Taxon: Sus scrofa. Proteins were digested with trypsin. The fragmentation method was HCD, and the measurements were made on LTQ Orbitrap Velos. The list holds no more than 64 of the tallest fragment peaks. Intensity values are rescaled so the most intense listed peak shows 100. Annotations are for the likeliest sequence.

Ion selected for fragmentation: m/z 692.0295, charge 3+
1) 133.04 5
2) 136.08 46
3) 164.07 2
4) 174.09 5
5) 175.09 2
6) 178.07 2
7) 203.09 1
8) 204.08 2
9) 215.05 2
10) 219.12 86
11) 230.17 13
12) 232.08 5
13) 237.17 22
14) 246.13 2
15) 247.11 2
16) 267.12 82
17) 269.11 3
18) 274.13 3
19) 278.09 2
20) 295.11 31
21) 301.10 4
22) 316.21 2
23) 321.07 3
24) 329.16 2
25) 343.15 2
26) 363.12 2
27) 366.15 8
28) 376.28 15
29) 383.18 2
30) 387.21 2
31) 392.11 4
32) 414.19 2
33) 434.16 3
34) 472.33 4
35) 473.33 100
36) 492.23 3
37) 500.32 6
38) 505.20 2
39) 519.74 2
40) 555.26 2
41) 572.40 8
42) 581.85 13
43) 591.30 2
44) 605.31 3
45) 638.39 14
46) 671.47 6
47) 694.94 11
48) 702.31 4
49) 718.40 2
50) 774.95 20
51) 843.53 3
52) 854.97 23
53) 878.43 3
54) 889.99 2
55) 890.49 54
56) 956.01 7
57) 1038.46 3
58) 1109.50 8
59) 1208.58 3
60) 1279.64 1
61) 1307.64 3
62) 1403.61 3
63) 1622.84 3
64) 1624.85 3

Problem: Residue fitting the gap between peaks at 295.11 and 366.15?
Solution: The interval measures 71.04 and matches alanine (A), residue mass 71.04.

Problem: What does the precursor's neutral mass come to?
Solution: That works out to 2073.067 Da: (m/z − 1.00728) × 3.

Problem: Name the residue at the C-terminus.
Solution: Lysine [K].

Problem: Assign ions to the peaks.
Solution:
133.04 → Imm-C(cam)
136.08 → Imm-Y
175.09 → int(MA-CO)
203.09 → int(MA)
204.08 → int(AC[Carbamidomethyl]-CO)
230.17 → cleaved tag
232.08 → int(AC[Carbamidomethyl])
237.17 → y2++
246.13 → int(C[Carbamidomethyl]L-CO)
267.12 → a2
274.13 → int(C[Carbamidomethyl]L)
295.11 → b2
321.07 → int(C[Carbamidomethyl]C[Carbamidomethyl])
329.16 → int(RGD)
363.12 → int(MAC[Carbamidomethyl])
366.15 → b3
376.28 → y1
387.21 → int(C[Carbamidomethyl]LL)
392.11 → int(AC[Carbamidomethyl]C[Carbamidomethyl])
434.16 → int(C[Carbamidomethyl]C[Carbamidomethyl]L)
473.33 → y2
492.23 → int(YRGD)
500.32 → y7++
505.20 → int(AC[Carbamidomethyl]C[Carbamidomethyl]L)
572.40 → y3
581.85 → y8++
638.39 → y9++
671.47 → y4
694.94 → y10++
702.31 → b11++
774.95 → y11++
843.53 → y6
854.97 → y12++
890.49 → y13++
956.01 → y14++
1403.61 → b11

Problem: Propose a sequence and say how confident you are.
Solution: YMAC[Carbamidomethyl]C[Carbamidomethyl]LLYRGDVVPK[TMT6plex]
Estimated probability: 99%

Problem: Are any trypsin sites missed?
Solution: 1, after R9.

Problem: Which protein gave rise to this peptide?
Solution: Tubulin alpha-1A chain (TUBA1A, P02550), residues 312 to 326 (other genes whose proteins hold it: 47).

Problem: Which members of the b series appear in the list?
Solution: b2, b3 and b11.